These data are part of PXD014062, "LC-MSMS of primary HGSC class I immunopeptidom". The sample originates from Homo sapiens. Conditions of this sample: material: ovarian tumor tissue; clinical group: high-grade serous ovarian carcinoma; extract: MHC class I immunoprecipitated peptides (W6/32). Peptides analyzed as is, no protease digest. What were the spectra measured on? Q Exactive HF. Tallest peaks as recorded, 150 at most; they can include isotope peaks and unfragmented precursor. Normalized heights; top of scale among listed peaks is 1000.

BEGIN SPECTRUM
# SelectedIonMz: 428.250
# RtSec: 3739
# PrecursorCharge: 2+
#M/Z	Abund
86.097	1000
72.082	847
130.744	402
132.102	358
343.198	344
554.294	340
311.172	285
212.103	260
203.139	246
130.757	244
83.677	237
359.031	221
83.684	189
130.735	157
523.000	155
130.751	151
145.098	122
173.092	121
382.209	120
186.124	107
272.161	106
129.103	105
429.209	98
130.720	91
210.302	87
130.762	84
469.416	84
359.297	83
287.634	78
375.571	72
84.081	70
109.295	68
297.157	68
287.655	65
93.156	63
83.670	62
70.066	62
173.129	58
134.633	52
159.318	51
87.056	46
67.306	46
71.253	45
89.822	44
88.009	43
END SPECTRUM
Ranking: {"TAVAPNVAL": "99%"}
Chemical formula: C38H66N10O12
Intensity explained: 56%
Cleavages seen: 6 of 8
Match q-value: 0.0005
Protein's organism: Homo sapiens
Neutral mass: 854.485 Da
Residues whose order the peaks leave open: T1-A2, P5-N6
Identified fragments:
- 70.066: imm. P
- 72.082: imm. V
- 86.097: imm. L/I
- 87.056: imm. N
- 132.102: y1
- 145.098: a2
- 173.092: b2
- 203.139: y2
- 212.103: int(PN)
- 272.161: b3
- 311.172: int(PNV)
- 343.198: b4
- 382.209: int(VAPN)
- 554.294: b6